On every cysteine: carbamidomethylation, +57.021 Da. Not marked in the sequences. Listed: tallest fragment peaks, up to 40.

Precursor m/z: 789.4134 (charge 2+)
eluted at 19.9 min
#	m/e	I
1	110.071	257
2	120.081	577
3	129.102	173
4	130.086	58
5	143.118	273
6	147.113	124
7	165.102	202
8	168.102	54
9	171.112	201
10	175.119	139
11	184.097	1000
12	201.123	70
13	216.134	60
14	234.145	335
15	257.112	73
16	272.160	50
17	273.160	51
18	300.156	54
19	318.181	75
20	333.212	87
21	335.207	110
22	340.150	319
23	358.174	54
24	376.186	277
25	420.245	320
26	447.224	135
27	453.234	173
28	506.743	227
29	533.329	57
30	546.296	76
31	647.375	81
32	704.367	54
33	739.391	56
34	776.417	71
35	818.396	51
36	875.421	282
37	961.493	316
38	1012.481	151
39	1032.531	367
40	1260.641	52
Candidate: AVFK[+100.0160]AGQENISVSK, 99%
Calculated monoisotopic mass: 1576.8097 Da | Precursor mass error: +1.6 ppm | Matched intensity: 54% | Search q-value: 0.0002 | Taxon: Mus musculus | Residues the ladder does not order: A1-V2, G6-Q7
Annotated peaks: 120.081 (immonium F); 129.102 (y1-H2O); 130.086 (y1-NH3); 143.118 (a2); 147.113 (y1); 171.112 (b2); 201.123 (internal IS); 216.134 (y2-H2O); 234.145 (y2); 272.160 (internal K[+100.0160]A-CO); 300.156 (internal K[+100.0160]A); 318.181 (b3); 333.212 (y3); 376.186 (internal FK[+100.0160]); 420.245 (y4); 447.224 (internal FK[+100.0160]A); 533.329 (y5); 546.296 (b4); 647.375 (y6); 776.417 (y7); 961.493 (y9); 1032.531 (y10); 1260.641 (y11)

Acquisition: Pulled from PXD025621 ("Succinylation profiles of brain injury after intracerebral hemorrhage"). Sample source (organism): Mus musculus. Sample conditions: strain: C57BL/6; material: brain tissue; treatment: sham (saline injection); time: 3 days after surgery; extract: succinyllysine-enriched peptides. Proteolysis was carried out with trypsin. The measurements used Q Exactive HF as the mass spectrometer and HCD for fragmentation.